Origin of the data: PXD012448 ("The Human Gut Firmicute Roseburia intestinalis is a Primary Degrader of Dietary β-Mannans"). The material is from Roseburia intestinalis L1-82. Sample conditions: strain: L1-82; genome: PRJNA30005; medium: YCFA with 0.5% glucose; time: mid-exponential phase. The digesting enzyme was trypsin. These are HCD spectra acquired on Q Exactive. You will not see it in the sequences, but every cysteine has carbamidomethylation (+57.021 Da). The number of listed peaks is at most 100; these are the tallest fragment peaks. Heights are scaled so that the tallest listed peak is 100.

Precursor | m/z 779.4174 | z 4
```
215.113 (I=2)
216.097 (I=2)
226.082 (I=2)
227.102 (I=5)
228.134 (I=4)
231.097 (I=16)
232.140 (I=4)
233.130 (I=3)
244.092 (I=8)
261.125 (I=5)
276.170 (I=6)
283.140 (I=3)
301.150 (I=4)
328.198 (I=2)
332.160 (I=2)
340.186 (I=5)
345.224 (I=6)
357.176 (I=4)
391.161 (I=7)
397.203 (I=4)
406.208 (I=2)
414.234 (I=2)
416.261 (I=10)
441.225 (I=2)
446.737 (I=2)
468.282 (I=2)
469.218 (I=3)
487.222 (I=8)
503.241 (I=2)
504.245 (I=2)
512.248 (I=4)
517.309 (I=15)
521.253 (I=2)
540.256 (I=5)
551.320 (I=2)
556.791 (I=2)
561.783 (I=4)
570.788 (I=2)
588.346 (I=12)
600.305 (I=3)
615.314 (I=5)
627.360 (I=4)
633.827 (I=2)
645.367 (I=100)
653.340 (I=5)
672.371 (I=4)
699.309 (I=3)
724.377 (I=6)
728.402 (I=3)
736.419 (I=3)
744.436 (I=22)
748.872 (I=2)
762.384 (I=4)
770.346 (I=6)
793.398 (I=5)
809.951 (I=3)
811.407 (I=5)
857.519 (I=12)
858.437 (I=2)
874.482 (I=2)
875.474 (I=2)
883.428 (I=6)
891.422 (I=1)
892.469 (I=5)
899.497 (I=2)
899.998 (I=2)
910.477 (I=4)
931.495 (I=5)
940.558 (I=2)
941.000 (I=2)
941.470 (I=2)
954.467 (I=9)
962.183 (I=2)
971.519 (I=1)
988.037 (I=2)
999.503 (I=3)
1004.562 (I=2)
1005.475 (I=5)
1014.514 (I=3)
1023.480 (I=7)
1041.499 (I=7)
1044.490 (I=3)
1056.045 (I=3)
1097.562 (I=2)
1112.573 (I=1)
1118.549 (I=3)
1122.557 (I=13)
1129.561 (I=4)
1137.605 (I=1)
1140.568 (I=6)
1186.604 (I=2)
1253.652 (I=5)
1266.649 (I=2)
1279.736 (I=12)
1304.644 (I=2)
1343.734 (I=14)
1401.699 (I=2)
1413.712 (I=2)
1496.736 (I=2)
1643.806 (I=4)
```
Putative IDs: {"TEPYAHALASVINEFKPEIM(+15.99)LVGATAIGR": "99%"}
Monoisotopic mass: 3113.6220 Da
Precursor mass error: +5.9 ppm
Cleavages seen: 23 of 28
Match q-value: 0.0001
From protein: Caffeyl-CoA reductase-Etf complex subunit CarE (etfA, C7G573)
Species: Roseburia intestinalis
Residues whose order the peaks leave open: T1-E2, P3-Y4, A5-H6, P17-E18, G28-R29
What each peak is:
  232.140 y(2)
  345.224 y(3)
  416.261 y(4)
  517.309 y(5)
  588.346 y(6)
  645.367 y(7)
  744.436 y(8)
  857.519 y(9)
  1004.562 y(10)
  1343.734 y(13)
  672.371 y(13)++
  736.419 y(14)++
  809.951 y(15)++
  874.482 y(16)++
  931.495 y(17)++
  988.037 y(18)++
  875.474 y(25)+++
  962.183 y(27)+++
  231.097 b(2)
  699.309 b(6)
  770.346 b(7)
  883.428 b(8)
  954.467 b(9)
  1041.499 b(10)
  521.253 b(10)++
  1140.568 b(11)
  570.788 b(11)++
  1253.652 b(12)
  1496.736 b(14)
  748.872 b(14)++
  1643.806 b(15)
  999.503 b(18)++
  1056.045 b(19)++
  1129.561 b(20)++
  215.113 y(2)-NH3
  328.198 y(3)-NH3
  627.360 y(7)-H2O
  940.558 y(10)-CH4SO
  1279.736 y(13)-CH4SO
  899.497 y(17)-CH4SO++
  1023.480 b(10)-H2O
  512.248 b(10)-H2O++
  1122.557 b(11)-H2O
  561.783 b(11)-H2O++
  1112.573 a(11)
  216.097 internal NE-CO
  226.082 internal NE-H2O
  227.102 internal EP
  228.134 internal IN
  233.130 internal PY-CO
  244.092 internal NE
  261.125 internal PY
  276.170 internal FK
  301.150 internal GATA
  332.160 internal PYA
  340.186 internal PEI
  357.176 internal INE
  391.161 internal NEF
  414.234 internal SVIN
  468.282 internal KPEI
  469.218 internal PYAH
  487.222 internal PEIM(+15.99)
  504.245 internal INEF
  540.256 internal PYAHA
  600.305 internal PEIM(+15.99)L
  653.340 internal PYAHAL
  899.998 y(17)-CH4SO++ isotope